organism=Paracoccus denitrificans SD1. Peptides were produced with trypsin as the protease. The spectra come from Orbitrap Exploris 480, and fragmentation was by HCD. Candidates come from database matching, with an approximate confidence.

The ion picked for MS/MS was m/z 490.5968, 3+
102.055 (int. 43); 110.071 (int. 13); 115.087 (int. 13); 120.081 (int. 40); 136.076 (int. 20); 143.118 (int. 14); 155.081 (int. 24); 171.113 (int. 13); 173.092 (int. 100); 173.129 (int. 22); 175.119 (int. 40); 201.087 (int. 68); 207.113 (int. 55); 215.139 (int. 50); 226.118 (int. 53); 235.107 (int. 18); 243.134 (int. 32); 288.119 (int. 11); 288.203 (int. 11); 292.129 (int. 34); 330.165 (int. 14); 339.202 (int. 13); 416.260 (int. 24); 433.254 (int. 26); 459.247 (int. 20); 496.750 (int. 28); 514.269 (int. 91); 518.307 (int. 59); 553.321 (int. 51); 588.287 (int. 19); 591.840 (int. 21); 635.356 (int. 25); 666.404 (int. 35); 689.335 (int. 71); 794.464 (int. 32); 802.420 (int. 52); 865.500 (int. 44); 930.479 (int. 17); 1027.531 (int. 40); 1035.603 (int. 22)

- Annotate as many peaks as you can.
  175.119 y1 | 288.203 y2 | 416.260 y3 | 553.321 y4 | 666.404 y5 | 794.464 y6 | 865.500 y7 | 433.254 y7²⁺ | 1035.603 y9 | 518.307 y9²⁺ | 591.840 y10²⁺ | 635.356 y11²⁺ | 201.087 b2 | 288.119 b3 | 173.092 a2 | 143.118 internal-GL-CO | 171.113 internal-GL | 207.113 internal-SF-CO | 235.107 internal-SF | 292.129 internal-SFG | 102.055 imm E | 110.071 imm H | 120.081 imm F

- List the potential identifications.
    AESFGLAQLHQLR	0.90
Likely also present: IESLPQITEFHR/3 at m/z 490.60, with 243.134 b2 | 330.165 b3 | 459.247 y3 | 588.287 y4 | 689.335 y5 | 802.420 y6 | 930.479 y7 | 1027.531 y8